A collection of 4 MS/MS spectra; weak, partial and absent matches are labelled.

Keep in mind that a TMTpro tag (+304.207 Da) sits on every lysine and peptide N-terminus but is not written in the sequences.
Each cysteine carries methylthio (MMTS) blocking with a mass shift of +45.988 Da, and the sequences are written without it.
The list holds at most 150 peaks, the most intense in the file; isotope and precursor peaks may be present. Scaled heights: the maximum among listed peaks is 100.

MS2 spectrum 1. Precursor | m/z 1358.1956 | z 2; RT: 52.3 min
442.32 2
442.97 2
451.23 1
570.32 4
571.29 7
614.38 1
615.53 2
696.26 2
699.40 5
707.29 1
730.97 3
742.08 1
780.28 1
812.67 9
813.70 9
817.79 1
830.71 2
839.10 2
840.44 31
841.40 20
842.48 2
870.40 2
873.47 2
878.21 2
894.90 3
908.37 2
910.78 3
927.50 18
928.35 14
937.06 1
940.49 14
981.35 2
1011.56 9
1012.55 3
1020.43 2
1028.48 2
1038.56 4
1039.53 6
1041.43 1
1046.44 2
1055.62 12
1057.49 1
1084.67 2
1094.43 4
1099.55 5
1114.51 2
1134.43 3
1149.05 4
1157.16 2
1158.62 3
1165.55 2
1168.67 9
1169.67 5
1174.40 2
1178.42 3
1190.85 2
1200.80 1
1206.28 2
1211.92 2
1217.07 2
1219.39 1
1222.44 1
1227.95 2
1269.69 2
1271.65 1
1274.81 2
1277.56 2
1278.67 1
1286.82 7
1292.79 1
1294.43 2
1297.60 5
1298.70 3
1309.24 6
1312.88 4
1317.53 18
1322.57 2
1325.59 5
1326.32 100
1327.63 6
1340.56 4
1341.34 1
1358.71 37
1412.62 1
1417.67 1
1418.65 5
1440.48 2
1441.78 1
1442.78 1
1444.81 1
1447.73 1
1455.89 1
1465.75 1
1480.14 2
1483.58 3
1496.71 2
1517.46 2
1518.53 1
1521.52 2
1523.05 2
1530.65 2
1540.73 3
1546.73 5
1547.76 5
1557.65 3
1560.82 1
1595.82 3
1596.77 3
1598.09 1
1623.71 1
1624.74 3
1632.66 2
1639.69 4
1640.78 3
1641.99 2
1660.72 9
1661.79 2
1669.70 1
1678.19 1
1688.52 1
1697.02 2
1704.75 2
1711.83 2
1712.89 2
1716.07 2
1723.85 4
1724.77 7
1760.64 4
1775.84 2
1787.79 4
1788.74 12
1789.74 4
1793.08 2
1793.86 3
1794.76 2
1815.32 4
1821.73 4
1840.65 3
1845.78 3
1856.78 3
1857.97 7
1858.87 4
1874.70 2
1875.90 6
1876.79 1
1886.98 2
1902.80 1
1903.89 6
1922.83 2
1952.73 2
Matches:
  HQELQAM[Oxidation]Q[Deamidated]MELQSPEYK, 0.80
  HQELQAM[Oxidation]QMELQSPEYK picked at isotope +1, 0.05
Either deamidation, or the instrument picked a heavier isotope.
Annotation (top candidate): y4 840.44 | y4 isotope 841.40 | y5 927.50 | b5 940.49 | y6 1055.62 | b12 1788.74 | y7 1168.67 | b11 1660.72 | b6 1011.56 | b13 1875.90 | y13 1903.89 | y7 isotope 1169.67 | b3 699.40 | b9 1418.65 | y8 1297.60 | b2 570.32 | b12 isotope 1789.74 | y6-NH3 1038.56 | y8 isotope 1298.70 | b7 1158.62 | y10-NH3 1540.73 | b6 isotope 1012.55 | y12 1775.84 | b8-H2O 1269.69 | b11 isotope 1661.79 | b1 442.32 | y11 1704.75 | b13 isotope 1876.79

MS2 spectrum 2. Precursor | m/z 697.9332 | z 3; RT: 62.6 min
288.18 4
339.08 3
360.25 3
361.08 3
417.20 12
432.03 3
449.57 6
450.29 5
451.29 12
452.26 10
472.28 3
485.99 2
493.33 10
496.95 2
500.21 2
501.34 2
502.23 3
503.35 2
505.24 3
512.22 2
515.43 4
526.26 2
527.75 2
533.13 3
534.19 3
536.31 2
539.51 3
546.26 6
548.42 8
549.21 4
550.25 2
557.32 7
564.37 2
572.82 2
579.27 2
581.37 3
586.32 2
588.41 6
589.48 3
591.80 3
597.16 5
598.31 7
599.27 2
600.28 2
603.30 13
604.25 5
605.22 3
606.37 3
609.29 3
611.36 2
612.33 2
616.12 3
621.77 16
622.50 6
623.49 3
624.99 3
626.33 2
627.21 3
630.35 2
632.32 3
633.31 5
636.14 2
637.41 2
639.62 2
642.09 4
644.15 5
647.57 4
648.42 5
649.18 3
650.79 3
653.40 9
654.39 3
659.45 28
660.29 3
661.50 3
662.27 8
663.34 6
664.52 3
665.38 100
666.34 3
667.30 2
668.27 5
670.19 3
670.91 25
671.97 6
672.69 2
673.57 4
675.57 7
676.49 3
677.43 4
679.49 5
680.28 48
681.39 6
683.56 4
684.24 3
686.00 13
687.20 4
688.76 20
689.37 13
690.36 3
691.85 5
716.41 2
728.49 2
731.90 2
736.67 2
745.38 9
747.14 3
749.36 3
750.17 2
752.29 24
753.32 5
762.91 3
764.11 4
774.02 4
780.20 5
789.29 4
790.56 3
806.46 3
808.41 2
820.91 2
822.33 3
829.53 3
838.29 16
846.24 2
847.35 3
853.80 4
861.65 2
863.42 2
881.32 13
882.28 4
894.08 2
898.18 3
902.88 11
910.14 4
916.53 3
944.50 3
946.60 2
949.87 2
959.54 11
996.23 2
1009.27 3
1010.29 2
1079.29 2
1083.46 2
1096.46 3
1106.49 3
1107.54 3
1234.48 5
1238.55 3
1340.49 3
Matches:
  GS[Phospho]SSGSCSQECGEELR, 0.30
  GSS[Phospho]SGSCSQECGEELR, 0.25
  GSSS[Phospho]GSCSQECGEELR, 0.15
  GSSSGS[Phospho]CSQECGEELR, 0.15
Positional isomers that this scan does not fully resolve.
Annotation (top candidate): prec-H3PO4+++ 665.38 | b10++ 670.91 | y6 752.29 | b10-H3PO4++ 621.77 | b13++ 838.29 | y5 603.30 | y7 881.32 | y3 417.20 | b15++ 959.54 | b14++ 902.88 | b8-H3PO4++ 493.33 | b11++ 745.38 | y4 546.26 | y5 isotope 604.25 | y6 isotope 753.32 | y7 isotope 882.28 | y2 288.18 | b6-H3PO4 749.36 | b6 847.35 | y9 1096.46 | b10 1340.49 | b7 996.23

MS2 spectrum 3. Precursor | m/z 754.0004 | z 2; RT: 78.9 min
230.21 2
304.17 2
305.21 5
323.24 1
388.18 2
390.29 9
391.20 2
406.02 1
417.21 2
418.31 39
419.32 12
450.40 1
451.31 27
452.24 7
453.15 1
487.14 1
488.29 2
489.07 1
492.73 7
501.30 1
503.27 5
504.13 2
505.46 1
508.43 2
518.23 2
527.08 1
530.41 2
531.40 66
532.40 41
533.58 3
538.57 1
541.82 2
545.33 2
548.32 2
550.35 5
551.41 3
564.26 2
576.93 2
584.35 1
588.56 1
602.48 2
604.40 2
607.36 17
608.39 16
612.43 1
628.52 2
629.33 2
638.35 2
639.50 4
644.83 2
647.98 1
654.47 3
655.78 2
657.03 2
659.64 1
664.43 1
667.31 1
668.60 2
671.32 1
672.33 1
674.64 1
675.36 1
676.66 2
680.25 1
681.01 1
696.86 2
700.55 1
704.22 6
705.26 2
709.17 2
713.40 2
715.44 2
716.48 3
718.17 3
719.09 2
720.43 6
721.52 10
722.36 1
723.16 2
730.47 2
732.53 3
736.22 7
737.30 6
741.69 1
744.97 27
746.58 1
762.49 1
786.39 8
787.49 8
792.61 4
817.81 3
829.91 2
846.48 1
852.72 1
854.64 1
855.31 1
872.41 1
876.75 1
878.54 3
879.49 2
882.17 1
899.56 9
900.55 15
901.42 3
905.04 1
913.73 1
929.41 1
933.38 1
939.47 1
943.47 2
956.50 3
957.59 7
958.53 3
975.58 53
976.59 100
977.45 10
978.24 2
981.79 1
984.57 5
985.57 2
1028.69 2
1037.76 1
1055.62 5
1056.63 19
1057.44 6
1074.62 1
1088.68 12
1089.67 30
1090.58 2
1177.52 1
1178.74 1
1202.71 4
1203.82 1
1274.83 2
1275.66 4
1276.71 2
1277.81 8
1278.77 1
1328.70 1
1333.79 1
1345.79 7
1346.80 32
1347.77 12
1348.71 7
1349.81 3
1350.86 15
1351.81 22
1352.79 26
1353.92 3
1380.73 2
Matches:
  LLPSALGVK picked at isotope +1, 0.99
Annotation: b2 531.40 | y7 975.58 | b1 418.31 | y1 451.31 | y3 607.36 | y8 1088.68 | b1 isotope 419.32 | a1 390.29 | b6 899.56 | b5 786.39 | y1 isotope 452.24 | y7-H2O 957.59 | y4 720.43 | y2 550.35 | b8 1055.62 | y6 878.54 | b7 956.50 | b4 715.44 | b3 628.52 | y6 isotope 879.49

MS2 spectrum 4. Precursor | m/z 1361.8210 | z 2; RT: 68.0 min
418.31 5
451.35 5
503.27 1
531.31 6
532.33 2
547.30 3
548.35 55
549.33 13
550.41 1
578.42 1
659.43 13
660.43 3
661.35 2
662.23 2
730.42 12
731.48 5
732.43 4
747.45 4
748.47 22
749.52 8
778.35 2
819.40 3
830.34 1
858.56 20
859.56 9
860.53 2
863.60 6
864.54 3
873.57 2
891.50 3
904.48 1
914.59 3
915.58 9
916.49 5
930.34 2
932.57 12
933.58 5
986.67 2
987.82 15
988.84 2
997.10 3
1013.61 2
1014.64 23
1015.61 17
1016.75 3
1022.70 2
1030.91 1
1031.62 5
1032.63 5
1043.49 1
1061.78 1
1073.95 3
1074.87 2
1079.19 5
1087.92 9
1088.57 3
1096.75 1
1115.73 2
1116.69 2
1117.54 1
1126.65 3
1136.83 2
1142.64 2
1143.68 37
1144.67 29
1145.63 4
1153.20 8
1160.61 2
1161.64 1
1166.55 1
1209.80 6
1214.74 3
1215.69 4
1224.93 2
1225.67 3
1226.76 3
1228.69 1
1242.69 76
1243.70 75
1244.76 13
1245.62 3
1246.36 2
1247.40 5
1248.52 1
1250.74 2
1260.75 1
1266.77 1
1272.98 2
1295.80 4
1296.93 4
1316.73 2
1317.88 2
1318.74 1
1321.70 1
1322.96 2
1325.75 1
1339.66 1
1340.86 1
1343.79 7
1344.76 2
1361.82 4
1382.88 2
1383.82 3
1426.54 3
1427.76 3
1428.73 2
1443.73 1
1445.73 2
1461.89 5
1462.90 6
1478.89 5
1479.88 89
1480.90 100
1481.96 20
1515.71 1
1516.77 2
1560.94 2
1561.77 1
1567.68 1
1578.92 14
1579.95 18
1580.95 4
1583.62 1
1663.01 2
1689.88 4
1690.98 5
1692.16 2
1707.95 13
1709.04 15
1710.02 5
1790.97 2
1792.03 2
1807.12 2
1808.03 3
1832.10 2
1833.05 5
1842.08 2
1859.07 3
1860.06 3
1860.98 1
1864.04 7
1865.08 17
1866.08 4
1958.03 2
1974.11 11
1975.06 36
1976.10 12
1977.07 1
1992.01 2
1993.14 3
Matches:
  LLQAQ[Deamidated]GVEVPSKDSLPK, 0.70
  LLQAQGVEVPSKDSLPK picked at isotope +1, 0.20
Either deamidation, or the instrument picked a heavier isotope.
Annotation (top candidate): y8 isotope 1480.90 | y8 1479.88 | y2 548.35 | b13 1975.06 | y4 748.47 | b7 1015.61 | y10 isotope 1709.04 | y9 1578.92 | y2 isotope 549.33 | b3 659.43 | y10 1707.95 | b4 730.42 | y12++ 932.57 | y16++ 1153.20 | y4 isotope 749.52 | y12 1864.04 | y5 863.60 | y8-NH3 1462.90 | b1 418.31 | y10-NH3 1690.98 | b6 916.49 | y1 451.35 | y8-H2O 1461.89 | a9 1215.69 | y6 1295.80 | b7 isotope 1016.75 | b11 1427.76 | b9-H2O 1225.67 | b3 isotope 660.43 | y13++ 997.10 | b8-H2O 1126.65 | b12 1860.06 | y5 isotope 864.54 | a12 1832.10 | b13-NH3 1958.03 | y11 1807.12 | b11 isotope 1428.73 | y10-NH3 isotope 1692.16 | y7 1382.88 | b12 isotope 1860.98

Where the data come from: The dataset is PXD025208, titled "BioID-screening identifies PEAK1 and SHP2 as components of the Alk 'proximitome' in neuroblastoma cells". Material from Homo sapiens was analysed. The study used BioID proximity labelling to identify proteins near the receptor tyrosine kinase ALK in neuroblastoma cells. Cells expressing inducible ALK-BirA* fusions were stimulated with ALKAL ligands with or without the ALK inhibitor lorlatinib. Biotinylated proteins were pulled down and quantified by TMT multiplexing. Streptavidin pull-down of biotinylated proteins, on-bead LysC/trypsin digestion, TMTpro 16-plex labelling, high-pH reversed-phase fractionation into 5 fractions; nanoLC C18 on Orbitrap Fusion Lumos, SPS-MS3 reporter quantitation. The sample: strain: neuroblastoma cell line expressing inducible ALK-BirA*; material: cells; extract: streptavidin pull-down of biotinylated proteins. Peptides were generated by digestion with trypsin. Peptides were fragmented with CID and the spectra were recorded on Orbitrap Fusion Lumos. Fragment tolerance: 0.5 m/z.